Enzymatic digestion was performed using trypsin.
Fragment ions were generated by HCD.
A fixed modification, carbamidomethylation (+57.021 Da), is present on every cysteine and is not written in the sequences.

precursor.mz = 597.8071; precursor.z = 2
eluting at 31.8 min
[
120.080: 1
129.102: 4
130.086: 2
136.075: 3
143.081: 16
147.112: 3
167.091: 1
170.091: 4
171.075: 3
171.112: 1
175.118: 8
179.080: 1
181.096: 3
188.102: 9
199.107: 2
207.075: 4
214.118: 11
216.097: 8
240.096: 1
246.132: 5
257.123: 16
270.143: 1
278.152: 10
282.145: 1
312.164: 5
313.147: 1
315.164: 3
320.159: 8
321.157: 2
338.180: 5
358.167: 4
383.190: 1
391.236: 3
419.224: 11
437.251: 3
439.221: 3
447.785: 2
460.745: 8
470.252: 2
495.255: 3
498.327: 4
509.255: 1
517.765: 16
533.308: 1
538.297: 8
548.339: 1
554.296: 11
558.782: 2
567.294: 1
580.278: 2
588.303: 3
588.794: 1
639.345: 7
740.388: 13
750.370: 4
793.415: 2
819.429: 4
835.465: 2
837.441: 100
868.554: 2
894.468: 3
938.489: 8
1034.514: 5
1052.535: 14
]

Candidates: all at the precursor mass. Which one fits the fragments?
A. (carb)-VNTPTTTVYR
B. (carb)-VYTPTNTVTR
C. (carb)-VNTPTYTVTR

Chosen: A ((carb)-VNTPTTTVYR).

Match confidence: 99%
Annotated peaks: immonium Y at 136.075; b1+ at 143.081; TP-CO internal at 171.112; y1+ at 175.118; TP-H2O internal at 181.096; NT-CO internal at 188.102; TP internal at 199.107; NT internal at 216.097; b2-NH3+ at 240.096; b2+ at 257.123; NTP internal at 313.147; y2-NH3+ at 321.157; y2+ at 338.180; b3+ at 358.167; y7++ at 419.224; y3+ at 437.251; y8-H2O++ at 460.745; y9-H2O++ at 517.765; y4+ at 538.297; prec-H2O++ at 588.794; y5+ at 639.345; y6+ at 740.388; y7-H2O+ at 819.429; y7+ at 837.441; y8+ at 938.489; y9-H2O+ at 1034.514; y9+ at 1052.535